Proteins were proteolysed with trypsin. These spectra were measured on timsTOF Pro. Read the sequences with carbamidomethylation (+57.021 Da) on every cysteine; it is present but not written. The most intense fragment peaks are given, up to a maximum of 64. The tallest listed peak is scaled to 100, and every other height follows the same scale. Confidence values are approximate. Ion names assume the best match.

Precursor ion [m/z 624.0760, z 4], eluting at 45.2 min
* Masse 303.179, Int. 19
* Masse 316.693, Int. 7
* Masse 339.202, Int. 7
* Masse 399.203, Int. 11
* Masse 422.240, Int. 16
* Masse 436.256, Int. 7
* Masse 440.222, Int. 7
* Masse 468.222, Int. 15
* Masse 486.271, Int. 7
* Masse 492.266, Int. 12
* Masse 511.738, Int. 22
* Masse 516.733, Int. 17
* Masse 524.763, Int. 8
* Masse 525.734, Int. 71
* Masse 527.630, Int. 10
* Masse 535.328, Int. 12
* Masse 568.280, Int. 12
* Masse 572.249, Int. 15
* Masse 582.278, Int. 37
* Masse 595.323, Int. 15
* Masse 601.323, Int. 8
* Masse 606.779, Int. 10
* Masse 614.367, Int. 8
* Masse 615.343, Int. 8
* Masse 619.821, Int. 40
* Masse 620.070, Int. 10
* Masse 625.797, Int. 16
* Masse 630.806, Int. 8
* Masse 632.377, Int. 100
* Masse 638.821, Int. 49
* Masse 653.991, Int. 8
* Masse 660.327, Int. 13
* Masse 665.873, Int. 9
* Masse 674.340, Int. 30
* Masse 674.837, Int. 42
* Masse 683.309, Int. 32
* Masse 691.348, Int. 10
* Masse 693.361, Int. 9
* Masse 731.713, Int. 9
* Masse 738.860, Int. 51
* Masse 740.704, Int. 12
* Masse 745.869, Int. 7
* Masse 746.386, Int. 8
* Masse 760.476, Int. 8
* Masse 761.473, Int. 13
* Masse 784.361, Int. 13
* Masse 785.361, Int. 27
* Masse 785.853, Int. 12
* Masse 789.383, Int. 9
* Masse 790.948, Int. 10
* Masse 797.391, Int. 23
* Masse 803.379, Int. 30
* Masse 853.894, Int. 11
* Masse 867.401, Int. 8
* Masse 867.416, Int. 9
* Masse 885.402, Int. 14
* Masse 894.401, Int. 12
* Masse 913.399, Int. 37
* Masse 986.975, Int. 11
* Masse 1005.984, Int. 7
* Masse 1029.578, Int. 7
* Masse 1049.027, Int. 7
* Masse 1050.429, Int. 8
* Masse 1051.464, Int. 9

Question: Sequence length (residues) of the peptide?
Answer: A total of 21 residues.

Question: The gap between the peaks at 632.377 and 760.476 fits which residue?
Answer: The residue mass of lysine (K) is 128.095, which matches the gap of 128.099.

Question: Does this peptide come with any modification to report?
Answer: None to report.

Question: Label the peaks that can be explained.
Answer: 422.240 y3 +FQK | 535.328 y4 +L | 632.377 y5 +P | 316.693 y5^2 | 760.476 y6 +K | 665.873 y11^2 | 790.948 y13^2 +HI | 527.630 y13^3 | 440.222 b4 | 568.280 b5 +Q | 683.309 b6 +D | 784.361 b7 +T | 913.399 b8 +E | 525.734 b9^2 +H | 582.278 b10^2 +I | 638.821 b11^2 +L | 674.340 b12^2 +A | 738.860 b13^2 +E | 803.379 b14^2 +E | 867.401 b15^2 +Q | 691.348 b18^3 +KPL | 615.343 y5-NH3 | 436.256 y7-NH3^2 | 516.733 b9-H2O^2 | 885.402 a8 | 619.821 precursor-NH3^4 | 486.271 PLFQ internal | 620.070 precursor-NH3^4 iso1 | 674.837 b12^2 iso1

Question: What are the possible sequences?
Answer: {"DRPAQDTEHILAEEQKPLFQK": "secure, 99%"}

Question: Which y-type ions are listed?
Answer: y3, y4, y5, y6, y11 and y13.

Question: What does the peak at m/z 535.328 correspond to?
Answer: The m/z 535.328 peak is y4, meaning the last 4 residues (LFQK), charge 1+.